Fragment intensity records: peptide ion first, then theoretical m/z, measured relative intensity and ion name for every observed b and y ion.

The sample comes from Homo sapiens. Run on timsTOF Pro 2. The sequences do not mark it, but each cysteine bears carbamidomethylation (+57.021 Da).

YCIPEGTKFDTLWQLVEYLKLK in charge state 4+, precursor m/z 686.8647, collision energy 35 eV
324.101 9999 (b2)
388.292 9574 (y3)
437.185 5912 (b3)
501.376 3942 (y4)
656.798 5844 (b11++)
664.439 7817 (y5)
713.340 7817 (b12++)
716.932 3239 (y11++)
767.456 7533 (y12++)
793.482 7323 (y6)
806.379 8236 (b13++)
821.350 2534 (b7)
892.550 8168 (y7)
1005.634 3942 (y8)
1133.693 2253 (y9)
1154.633 9931 (y19++)
1211.540 3098 (b10)

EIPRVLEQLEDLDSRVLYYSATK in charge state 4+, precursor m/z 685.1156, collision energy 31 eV
419.245 8578 (b7++)
483.274 8461 (b8++)
539.816 6508 (b9++)
569.293 4733 (y5)
594.325 7280 (y10++)
595.356 6210 (b5)
604.338 5561 (b10++)
651.838 6152 (y11++)
708.380 9882 (y12++)
708.440 5502 (b6)
732.356 8993 (y6)
765.894 6865 (y13++)
830.415 8759 (y14++)
837.483 710 (b7)
845.440 6332 (y7)
886.957 5385 (y15++)
944.509 5327 (y8)
947.007 9999 (b16++)
950.986 4318 (y16++)
965.541 4970 (b8)
1015.508 3845 (y17++)
1078.625 3845 (b9)
1121.584 6567 (y19++)
1166.613 6684 (b19++)
1207.668 3669 (b10)
1530.780 592 (y13)

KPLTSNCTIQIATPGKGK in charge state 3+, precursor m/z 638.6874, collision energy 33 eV
339.239 2524 (b3)
389.251 2201 (y4)
440.287 2136 (b4)
450.269 3430 (y9++)
451.724 8412 (b8++)
486.303 5956 (y5)
527.319 3203 (b5)
572.295 3010 (b10++)
587.351 4982 (y6)
628.837 4206 (b11++)
641.362 2978 (b6)
658.388 7929 (y7)
714.879 3591 (b13++)
771.472 2654 (y8)
801.392 1844 (b7)
884.475 2265 (b17++)
893.480 2944 (y17++)
899.531 7895 (y9)
902.440 9999 (b8)
1015.524 1780 (b9)
1143.583 2427 (b10)
1256.667 356 (b11)
1387.736 712 (y13)
1575.816 2103 (y15)

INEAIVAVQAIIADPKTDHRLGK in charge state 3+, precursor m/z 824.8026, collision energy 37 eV
357.177 4599 (b3)
428.214 6498 (b4)
541.298 4851 (b5)
610.378 4499 (y5)
640.366 4450 (b6)
711.404 5497 (b7)
810.472 1999 (b8)
823.977 4350 (b16++)
826.453 9999 (y7)
881.502 3200 (y16++)
917.021 6699 (y17++)
938.531 4150 (b9)
966.555 5497 (y18++)
1023.097 9149 (y19++)
1123.137 3300 (y21++)
1180.158 6098 (y22++)
1350.749 1350 (y12)

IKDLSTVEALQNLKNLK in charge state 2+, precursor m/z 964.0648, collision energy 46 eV
357.213 7123 (b3)
374.240 5292 (y3)
470.297 7187 (b4)
502.335 5815 (y4)
557.329 8759 (b5)
615.419 5751 (y5)
658.377 7714 (b6)
729.462 9999 (y6)
757.445 3398 (b7)
857.520 3593 (y7)
886.488 719 (b8)
970.604 4575 (y8)
1041.641 4509 (y9)
1170.684 4314 (y10)
1269.753 719 (y11)
1312.711 7319 (b12)
1457.832 4314 (y13)
1685.943 5292 (y15)

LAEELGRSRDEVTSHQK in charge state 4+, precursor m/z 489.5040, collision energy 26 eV
275.171 8036 (y2)
499.262 7197 (y4)
556.298 3645 (b5)
600.310 5234 (y5)
699.378 6357 (y6)
772.389 9999 (b14++)
828.421 5048 (y7)
840.919 5048 (b15++)
1186.581 5703 (y10)

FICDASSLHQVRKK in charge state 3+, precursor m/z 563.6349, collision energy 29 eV
261.160 917 (b2)
275.208 853 (y2)
398.251 155 (y6++)
421.190 1111 (b3)
431.309 904 (y3)
454.793 1756 (y7++)
498.309 1860 (y8++)
516.234 1434 (b9++)
530.377 775 (y4)
541.825 1214 (y9++)
577.344 1628 (y10++)
607.254 581 (b5)
634.857 2041 (y11++)
658.436 775 (y5)
694.286 865 (b6)
714.872 9999 (y12++)
771.414 1318 (y13++)
771.896 1693 (b13++)
795.495 1266 (y6)
908.579 1008 (y7)
995.611 788 (y8)
1082.643 1175 (y9)

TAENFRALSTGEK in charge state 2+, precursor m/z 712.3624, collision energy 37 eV
276.155 2383 (y2)
302.135 2207 (b3)
333.177 5751 (y3)
416.178 1337 (b4)
434.225 5825 (y4)
521.257 9999 (y5)
563.246 1538 (b5)
634.341 2951 (y6)
705.378 3606 (y7)
719.347 3064 (b6)
790.384 3266 (b7)
861.479 1160 (y8)
903.468 6254 (b8)
990.500 3203 (b9)
1008.547 2231 (y9)
1091.548 3606 (b10)
1122.590 2800 (y10)
1148.569 2597 (b11)
1251.633 2876 (y11)
1277.612 6445 (b12)
1322.670 908 (y12)